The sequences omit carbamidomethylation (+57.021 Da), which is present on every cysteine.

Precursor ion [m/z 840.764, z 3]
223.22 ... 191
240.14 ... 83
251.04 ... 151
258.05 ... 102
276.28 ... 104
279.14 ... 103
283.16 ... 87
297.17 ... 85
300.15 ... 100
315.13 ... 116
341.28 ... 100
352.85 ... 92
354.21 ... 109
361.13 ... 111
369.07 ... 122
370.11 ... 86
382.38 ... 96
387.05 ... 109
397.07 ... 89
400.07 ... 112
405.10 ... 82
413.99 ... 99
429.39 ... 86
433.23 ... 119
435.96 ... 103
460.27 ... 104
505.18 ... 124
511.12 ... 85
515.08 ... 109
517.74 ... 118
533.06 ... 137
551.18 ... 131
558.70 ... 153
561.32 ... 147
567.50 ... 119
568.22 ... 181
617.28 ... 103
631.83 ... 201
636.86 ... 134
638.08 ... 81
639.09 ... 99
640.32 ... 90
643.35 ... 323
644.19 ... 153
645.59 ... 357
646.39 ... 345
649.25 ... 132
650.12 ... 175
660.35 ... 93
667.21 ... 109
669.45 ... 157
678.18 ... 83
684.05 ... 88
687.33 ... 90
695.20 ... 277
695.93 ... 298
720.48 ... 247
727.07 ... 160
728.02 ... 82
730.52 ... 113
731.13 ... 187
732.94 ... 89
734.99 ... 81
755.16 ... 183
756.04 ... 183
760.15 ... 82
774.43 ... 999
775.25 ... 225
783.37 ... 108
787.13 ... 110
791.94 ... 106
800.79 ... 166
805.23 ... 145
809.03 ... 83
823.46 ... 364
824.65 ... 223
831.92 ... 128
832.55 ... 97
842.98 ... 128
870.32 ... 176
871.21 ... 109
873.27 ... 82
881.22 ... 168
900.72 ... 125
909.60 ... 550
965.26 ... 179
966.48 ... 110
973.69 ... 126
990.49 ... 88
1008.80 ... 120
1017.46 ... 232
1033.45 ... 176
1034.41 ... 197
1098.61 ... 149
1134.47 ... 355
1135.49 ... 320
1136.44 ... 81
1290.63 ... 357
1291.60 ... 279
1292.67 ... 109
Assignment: GEALGGGGGSLGPGAGPPPLLLGSASDMK
Confidence: 90%
Lower-ranked matches: n/a
Mods: none
Chemical formula: C108H178N30O37S
Backbone bonds with an ion: 4 of 28
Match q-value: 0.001
Observed mass: 2519.270 Da
Stretches of unproven order: G1-A3, L4-P13, G14-P19, L20-S24, A25-K29
Assigned peaks: y7 or b18++ (695.20); y10 (1034.41); y16++ (756.04); y5 (551.18); b3 (258.05); b3-H2O (240.14)

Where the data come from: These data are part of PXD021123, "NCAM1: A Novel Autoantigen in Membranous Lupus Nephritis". Derived from Homo sapiens. Proteolysis: trypsin. What were the spectra measured on? Orbitrap Fusion Lumos. MS2 resolution: low (0.5 m/z tolerance).